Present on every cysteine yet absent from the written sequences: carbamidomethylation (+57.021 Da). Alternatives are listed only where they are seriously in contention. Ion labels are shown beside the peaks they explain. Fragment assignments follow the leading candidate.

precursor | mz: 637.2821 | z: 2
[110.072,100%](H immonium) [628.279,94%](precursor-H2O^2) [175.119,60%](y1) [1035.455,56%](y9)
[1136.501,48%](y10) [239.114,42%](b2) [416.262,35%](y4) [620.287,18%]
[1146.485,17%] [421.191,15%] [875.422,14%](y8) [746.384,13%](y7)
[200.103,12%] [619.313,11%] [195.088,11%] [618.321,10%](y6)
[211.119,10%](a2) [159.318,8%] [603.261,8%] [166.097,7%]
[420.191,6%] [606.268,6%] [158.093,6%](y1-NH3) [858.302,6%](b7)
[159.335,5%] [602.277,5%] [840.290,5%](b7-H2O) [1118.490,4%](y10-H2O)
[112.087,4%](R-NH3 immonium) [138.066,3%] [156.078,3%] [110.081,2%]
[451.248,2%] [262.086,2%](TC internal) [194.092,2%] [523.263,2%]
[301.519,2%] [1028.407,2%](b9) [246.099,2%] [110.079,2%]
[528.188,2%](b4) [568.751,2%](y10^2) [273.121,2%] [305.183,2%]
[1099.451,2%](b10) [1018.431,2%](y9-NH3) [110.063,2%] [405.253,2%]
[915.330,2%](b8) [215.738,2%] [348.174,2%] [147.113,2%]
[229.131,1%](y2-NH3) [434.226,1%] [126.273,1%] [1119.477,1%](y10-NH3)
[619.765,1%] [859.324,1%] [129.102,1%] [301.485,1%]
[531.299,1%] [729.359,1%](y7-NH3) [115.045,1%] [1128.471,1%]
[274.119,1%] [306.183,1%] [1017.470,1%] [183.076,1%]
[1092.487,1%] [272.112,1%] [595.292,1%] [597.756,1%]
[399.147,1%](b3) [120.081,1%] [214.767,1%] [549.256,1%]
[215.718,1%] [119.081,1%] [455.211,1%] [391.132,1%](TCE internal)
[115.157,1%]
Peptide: HTCEQSDGLAR, 99%
Chemical formula: C49H80N18O20S
Precursor error: -1.6 ppm
Share of listed intensity explained: 73%
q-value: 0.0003
Protein's organism: Gallus gallus
Precursor neutral mass: 1272.550 Da

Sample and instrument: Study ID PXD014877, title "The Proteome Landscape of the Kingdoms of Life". For digestion, trypsin was used. Instrument: Q Exactive; fragmentation: HCD.